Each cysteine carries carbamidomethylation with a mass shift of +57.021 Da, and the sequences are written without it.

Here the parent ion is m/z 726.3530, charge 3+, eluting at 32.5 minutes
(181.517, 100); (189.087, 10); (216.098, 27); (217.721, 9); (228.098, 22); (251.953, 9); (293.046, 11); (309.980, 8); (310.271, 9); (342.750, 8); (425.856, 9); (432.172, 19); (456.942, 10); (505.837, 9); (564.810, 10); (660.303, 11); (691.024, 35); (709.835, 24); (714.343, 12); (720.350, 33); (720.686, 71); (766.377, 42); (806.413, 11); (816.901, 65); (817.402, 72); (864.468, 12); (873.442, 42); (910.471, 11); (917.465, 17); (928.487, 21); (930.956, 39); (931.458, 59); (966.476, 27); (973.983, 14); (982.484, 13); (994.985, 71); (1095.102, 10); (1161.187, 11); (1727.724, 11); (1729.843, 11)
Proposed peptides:
  STGADLTIVCRPVSGEQACR [probable]
PTMs: only the fixed ones; Formula: C87H149N29O32S2; Monoisotopic mass: 2176.0365 Da; Matched intensity: 60%; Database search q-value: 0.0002; Measured neutral mass: 2176.037 Da; Order not shown by the fragments: S1-T2, C10-R20
Identified fragments:
y11++: 660.30
y12++: 709.84
y13++: 766.38
y14++: 816.90
y15++: 873.44
y16++: 930.96
y17++: 966.48
y18++: 994.99
b2+: 189.09
b5+: 432.17
b3-H2O+: 228.10
precursor-H2O+++: 720.35
precursor-H2O+++ isotope: 720.69
y14++ isotope: 817.40
y16++ isotope: 931.46

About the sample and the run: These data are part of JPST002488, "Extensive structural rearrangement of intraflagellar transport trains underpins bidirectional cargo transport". The sample originates from Chlamydomonas reinhardtii. Experimental condition: strain: CC-4422 (dhc1b-3, mt+); genotype: dhc1b-3 temperature-sensitive dynein-2 heavy chain mutant; material: cilia; treatment: 34 °C for 10 hours, in situ DSSO cross-linking; medium: Tris-acetate-phosphate (TAP); extract: DSSO cross-linked peptides, size exclusion chromatography fraction; fraction: SEC C4. The protein sample was treated with trypsin for digestion. Instrument = Orbitrap Eclipse.